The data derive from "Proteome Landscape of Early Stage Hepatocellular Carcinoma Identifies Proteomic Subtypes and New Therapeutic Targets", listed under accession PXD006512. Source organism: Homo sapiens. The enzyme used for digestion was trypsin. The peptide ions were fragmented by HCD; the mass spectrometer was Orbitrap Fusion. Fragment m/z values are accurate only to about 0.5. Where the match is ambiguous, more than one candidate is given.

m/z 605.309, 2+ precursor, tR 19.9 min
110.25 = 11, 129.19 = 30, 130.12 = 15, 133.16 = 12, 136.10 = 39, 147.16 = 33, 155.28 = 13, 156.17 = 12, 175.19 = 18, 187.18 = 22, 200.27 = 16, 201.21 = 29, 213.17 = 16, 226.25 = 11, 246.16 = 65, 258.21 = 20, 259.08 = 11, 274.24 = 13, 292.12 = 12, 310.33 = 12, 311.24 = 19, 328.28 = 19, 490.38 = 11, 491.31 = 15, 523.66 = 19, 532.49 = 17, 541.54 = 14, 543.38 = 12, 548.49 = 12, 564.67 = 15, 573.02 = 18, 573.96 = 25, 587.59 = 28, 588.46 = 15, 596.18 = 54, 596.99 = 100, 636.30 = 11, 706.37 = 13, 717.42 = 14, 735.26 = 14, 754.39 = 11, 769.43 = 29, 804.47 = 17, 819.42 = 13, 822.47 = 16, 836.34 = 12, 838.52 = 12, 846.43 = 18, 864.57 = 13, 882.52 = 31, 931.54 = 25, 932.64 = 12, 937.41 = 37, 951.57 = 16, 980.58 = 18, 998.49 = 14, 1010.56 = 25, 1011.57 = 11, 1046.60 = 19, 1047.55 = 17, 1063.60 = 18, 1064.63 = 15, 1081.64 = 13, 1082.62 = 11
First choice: QAQILASEAEK and a sodium ion in place of a proton (+21.982 Da), position not fixed by the fragments, probable
Protein: Stomatin-like protein 2, mitochondrial (STOML2, Q9UJZ1)
Fragment matches:
| m/z | ion |
|---|---|
| 596.18 | prec-H2O(2+) |
| 147.16 | y1 |
| 882.52 | y8 |
| 129.19 | y1-H2O |
| 769.43 | y7 |
| 1010.56 | y9 |
| 258.21 | y2-H2O |
| 328.28 | b3 |
| 311.24 | b3-NH3 |
| 1046.60 | b10-NH3 |
| 1063.60 | b10 |
| 846.43 | b8-NH3 |
| 200.27 | b2 |
| 1064.63 | b10 isotope |
| 541.54 | y10(2+) |
| 1081.64 | y10 |
| 1011.57 | y9 isotope |
| 1082.62 | y10 isotope |